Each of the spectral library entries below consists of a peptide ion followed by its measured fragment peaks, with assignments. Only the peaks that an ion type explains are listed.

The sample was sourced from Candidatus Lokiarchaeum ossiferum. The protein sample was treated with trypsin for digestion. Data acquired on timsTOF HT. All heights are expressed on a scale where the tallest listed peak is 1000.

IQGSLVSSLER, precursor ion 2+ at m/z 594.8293
[242.146, 65] (b2)
[369.179, 26] (b4-17)
[386.196, 35] (b4)
[504.278, 44] (y4)
[529.284, 83] (y10-18^2)
[529.782, 107] (y10-17^2)
[538.288, 69] (y10^2)
[585.834, 50] (precursor-18^2)
[586.315, 42] (precursor-17^2)
[591.312, 345] (y5)
[598.349, 26] (b6)
[690.376, 479] (y6)
[803.459, 139] (y7)
[890.502, 26] (y8)
[930.504, 29] (y9-17)
[947.513, 1000] (y9)
[1058.551, 59] (y10-17)
[1075.576, 124] (y10)
Match confidence: firm

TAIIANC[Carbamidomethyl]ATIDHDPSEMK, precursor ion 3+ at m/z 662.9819
[286.176, 156] (b3)
[346.117, 89] (ANC[Carbamidomethyl] internal)
[399.262, 99] (b4)
[422.190, 137] (y7^2)
[567.923, 91] (y15^3)
[591.279, 366] (y5)
[657.317, 103] (precursor-17^3)
[702.299, 76] (y12^2)
[702.799, 107] (y12^2 13C)
[706.312, 79] (y6)
[759.327, 376] (y13^2)
[786.337, 85] (y14-17^2)
[794.839, 853] (y14^2)
[843.356, 110] (y7)
[851.378, 1000] (y15^2)
[907.925, 755] (y16^2)
[943.433, 108] (y17^2)
[1071.470, 82] (y9)
Match confidence: firm